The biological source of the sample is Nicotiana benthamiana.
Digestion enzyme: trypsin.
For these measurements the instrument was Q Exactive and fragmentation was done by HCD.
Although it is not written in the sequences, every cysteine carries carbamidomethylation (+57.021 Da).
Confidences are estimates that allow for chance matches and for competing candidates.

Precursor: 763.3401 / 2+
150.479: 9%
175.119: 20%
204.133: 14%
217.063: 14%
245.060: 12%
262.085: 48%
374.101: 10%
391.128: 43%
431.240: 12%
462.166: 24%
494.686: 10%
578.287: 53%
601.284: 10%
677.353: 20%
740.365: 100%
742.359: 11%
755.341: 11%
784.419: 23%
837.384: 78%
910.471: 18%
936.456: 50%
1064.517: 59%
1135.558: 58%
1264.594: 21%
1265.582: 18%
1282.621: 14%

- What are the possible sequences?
  M(+15.99)NEAQVCVSTTNR (confidence 99%)

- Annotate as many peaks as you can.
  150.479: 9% unassigned
175.119: 20% y1
204.133: 14% unassigned
217.063: 14% unassigned
245.060: 12% b2-NH3
262.085: 48% b2
374.101: 10% b3-NH3
391.128: 43% b3
431.240: 12% unassigned
462.166: 24% b4
494.686: 10% unassigned
578.287: 53% y5
601.284: 10% unassigned
677.353: 20% y6
740.365: 100% unassigned
742.359: 11% unassigned
755.341: 11% unassigned
784.419: 23% unassigned
837.384: 78% y7
910.471: 18% unassigned
936.456: 50% y8
1064.517: 59% y9
1135.558: 58% y10
1264.594: 21% y11
1265.582: 18% unassigned
1282.621: 14% unassigned